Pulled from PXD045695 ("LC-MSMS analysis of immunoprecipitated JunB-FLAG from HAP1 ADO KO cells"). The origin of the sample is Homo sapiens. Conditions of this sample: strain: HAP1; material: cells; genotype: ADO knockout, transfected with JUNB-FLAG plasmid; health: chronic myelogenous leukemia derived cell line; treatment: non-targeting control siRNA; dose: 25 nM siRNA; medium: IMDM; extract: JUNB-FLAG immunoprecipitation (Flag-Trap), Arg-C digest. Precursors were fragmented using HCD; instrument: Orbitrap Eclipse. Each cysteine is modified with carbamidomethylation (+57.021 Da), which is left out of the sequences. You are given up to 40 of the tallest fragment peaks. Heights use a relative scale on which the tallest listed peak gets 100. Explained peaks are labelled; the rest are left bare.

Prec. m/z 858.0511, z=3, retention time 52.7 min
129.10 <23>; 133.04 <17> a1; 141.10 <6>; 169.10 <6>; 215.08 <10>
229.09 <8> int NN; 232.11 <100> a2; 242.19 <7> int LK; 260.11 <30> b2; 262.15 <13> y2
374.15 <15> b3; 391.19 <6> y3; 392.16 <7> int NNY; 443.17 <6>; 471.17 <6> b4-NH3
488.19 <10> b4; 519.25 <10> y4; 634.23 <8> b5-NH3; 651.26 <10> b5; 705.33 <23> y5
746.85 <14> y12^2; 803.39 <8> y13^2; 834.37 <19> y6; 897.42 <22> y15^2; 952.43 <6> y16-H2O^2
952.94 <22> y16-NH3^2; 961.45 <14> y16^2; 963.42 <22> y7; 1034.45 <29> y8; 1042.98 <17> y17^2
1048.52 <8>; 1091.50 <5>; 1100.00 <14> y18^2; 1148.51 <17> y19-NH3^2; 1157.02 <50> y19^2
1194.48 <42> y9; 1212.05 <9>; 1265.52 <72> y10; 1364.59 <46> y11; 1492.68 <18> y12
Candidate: CVNNYQGMLKVACAEEWQESR (prob. 0.99)
Modified residues: only the fixed ones
Elemental formula: C107H166N32O36S3
Calculated monoisotopic mass: 2571.1305 Da
Precursor error: +0.4 ppm
Explained intensity: 91%
Bond coverage: 17 of 20
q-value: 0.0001
Protein match: TIP41-like protein (TIPRL, O75663)
Protein positions: 75-95
Organism: Homo sapiens
Measured neutral mass: 2571.131 Da
Order not shown by the fragments: C1-V2, G7-M8, S20-R21